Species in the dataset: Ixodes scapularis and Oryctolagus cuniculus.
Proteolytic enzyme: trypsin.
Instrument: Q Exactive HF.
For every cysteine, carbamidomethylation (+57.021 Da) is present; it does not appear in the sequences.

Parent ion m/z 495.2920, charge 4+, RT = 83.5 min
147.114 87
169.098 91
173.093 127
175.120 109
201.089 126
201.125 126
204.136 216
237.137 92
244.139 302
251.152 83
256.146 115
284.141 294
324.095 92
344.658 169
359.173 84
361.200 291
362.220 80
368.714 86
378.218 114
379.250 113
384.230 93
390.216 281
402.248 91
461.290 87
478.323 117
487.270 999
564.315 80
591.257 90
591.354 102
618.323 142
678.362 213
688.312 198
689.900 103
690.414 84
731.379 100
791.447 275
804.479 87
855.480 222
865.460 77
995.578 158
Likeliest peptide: KIHVFQELKPASIPWGK
Certainty: confident, 99%
PTMs: none | Chemical formula: C95H148N24O22 | Calculated mass: 1977.1200 Da | Backbone bonds with an ion: 9 of 16 | From protein: Glyceraldehyde-3-phosphate dehydrogenase (8053012, B7PKP9) | Protein positions: 70-86 | Observed mass: 1977.139 Da | Order not shown by the fragments: K1-H3, F5-L8, P10-S12
Fragment annotation: 487.270 = y4, 244.139 = y4^2+, 284.141 = int. PW, 390.216 = y3, 791.447 = y14-18^2+, 855.480 = y8, 204.136 = y2, 995.578 = b8, 201.125 = int. SI, 478.323 = b4, 256.146 = int. PW-28, 379.250 = b3, 689.900 = b12^2+, 384.230 = int. KPAS, 237.137 = int. HV, 169.098 = int. PA, 461.290 = b4-17, 147.114 = y1, 368.714 = b6-17^2+, 251.152 = int. IH, 362.220 = b3-17, 865.460 = b7-17